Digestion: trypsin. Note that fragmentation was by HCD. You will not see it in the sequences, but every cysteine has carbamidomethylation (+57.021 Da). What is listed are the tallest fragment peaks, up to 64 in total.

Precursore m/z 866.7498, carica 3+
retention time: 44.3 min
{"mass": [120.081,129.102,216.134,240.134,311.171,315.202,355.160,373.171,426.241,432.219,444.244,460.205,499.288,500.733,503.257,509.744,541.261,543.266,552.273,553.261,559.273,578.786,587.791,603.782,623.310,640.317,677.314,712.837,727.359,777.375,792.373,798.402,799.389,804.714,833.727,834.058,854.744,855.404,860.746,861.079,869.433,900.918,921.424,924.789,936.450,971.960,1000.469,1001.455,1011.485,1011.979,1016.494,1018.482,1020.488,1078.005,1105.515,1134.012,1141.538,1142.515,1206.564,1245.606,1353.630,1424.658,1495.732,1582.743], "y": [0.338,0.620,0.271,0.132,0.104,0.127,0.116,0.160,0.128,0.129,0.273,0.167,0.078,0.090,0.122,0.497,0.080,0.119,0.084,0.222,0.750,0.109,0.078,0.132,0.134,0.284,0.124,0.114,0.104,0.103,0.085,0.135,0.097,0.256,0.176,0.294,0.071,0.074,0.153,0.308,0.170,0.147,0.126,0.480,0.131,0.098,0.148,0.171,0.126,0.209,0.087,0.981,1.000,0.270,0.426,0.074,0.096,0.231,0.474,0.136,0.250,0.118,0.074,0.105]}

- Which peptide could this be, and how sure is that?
  VSKEDPAAAFSAAFTSPGSHHANGNK, probability 99%

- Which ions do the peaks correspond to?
  y4 432.219; y5 503.257; y6 640.317; y7 777.375; y9 921.424; y10 1018.482; y10++ 509.744; y11 1105.515; y11++ 553.261; y12 1206.564; y12++ 603.782; y13 1353.630; y13++ 677.314; y14 1424.658; y14++ 712.837; y16 1582.743; y18++ 900.918; y19++ 936.450; y20++ 971.960; y21++ 1020.488; y22++ 1078.005; y23++ 1142.515; y24+++ 804.714; y25+++ 833.727; b3 315.202; b4 444.244; b5 559.273; b7 727.359; b8 798.402; b9 869.433; b10 1016.494; b11++ 552.273; b12++ 587.791; b13 1245.606; b13++ 623.310; y1-H2O 129.102; y10-H2O 1000.469; y10-NH3 1001.455; y10-H2O++ 500.733; y21-H2O++ 1011.485; y21-NH3++ 1011.979; y23-NH3++ 1134.012; b4-H2O 426.241; b5-H2O 541.261; b11-H2O++ 543.266; b12-H2O++ 578.786; parent-H2O+++ 860.746; parent-NH3+++ 861.079; internal SK 216.134; internal PAA 240.134; internal PAAA 311.171; internal DPAA 355.160; internal KED 373.171; internal SKED 460.205; Imm-F 120.081; y25+++ 13C 834.058